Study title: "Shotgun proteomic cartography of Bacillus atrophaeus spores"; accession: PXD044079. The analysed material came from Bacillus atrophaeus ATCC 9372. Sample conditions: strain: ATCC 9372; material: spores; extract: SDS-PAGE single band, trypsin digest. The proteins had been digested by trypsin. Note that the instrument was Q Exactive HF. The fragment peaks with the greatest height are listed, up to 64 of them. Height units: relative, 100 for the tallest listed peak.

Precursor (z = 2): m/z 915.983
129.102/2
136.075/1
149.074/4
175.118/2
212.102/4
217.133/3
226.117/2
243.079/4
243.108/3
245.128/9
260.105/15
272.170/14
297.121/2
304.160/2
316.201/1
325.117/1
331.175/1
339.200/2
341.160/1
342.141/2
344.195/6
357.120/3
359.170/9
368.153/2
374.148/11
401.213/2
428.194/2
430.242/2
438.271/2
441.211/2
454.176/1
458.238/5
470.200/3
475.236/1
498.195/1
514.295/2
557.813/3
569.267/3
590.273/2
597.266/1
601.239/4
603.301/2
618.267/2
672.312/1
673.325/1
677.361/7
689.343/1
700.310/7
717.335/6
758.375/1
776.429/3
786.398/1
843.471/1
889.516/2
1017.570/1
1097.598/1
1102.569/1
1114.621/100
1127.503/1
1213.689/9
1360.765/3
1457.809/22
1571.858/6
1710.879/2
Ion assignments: 175.12: y1 +R | 272.17: y2 +P | 401.21: y3 +E | 514.30: y4 +I | 677.36: y5 +Y | 776.43: y6 +V | 889.52: y7 +L | 1017.57: y8 +Q | 1114.62: y9 +P | 557.81: y9^2 | 1213.69: y10 +V | 1360.77: y11 +F | 1457.81: y12 +P | 1571.86: y13 +N | 260.11: b2 +MQ | 374.15: b3 +N | 618.27: b5 +PF | 717.34: b6 +V | 1097.60: y9-NH3 | 243.08: b2-NH3 | 357.12: b3-NH3 | 454.18: b4-NH3 | 601.24: b5-NH3 | 700.31: b6-NH3 | 590.27: a5 | 689.34: a6 | 212.10: int NP | 217.13: int PF-CO | 226.12: int PQ | 243.11: int QN | 245.13: int PF | 339.20: int PQL | 344.20: int PFV | 359.17: int NPF | 438.27: int VPQL | 458.24: int NPFV | 136.08: Y immonium
Peptide candidates:
- MQNPFVPQLVYIEPR (99%)
Modifications: none; Calculated monoisotopic mass: 1829.9498 Da; Intensity explained: 86%; Bonds covered: 13 of 14; Source protein: Spore photoproduct lyase (BATR1942_04730, A0ABM5LVC8); Observed mass: 1829.951 Da; Stretches of unproven order: M1-Q2